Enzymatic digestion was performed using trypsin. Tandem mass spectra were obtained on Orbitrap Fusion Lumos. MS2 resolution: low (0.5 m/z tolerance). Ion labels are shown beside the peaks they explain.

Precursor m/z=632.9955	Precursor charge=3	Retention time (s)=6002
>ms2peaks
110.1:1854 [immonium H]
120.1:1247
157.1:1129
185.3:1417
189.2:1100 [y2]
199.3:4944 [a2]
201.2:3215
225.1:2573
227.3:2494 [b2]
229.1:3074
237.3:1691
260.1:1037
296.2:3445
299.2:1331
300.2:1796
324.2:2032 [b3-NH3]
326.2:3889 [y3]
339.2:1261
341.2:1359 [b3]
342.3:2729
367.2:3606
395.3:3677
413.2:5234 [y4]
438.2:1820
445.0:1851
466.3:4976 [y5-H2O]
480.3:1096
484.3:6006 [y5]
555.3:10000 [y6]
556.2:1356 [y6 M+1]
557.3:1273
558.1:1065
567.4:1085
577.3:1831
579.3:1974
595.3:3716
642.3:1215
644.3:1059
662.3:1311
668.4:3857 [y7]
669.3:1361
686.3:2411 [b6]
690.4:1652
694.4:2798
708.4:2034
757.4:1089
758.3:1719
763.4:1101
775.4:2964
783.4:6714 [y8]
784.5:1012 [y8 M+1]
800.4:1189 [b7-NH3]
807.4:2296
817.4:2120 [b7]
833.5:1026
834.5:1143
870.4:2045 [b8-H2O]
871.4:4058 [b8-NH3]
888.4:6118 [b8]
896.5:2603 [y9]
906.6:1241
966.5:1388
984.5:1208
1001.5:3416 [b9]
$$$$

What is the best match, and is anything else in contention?
LLNSEEMALLDIAASHVA
Reliability: almost certain, 99%

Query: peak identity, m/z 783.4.
Peak m/z 783.4 -> y8: the last 8 residues (DIAASHVA), charge 1+.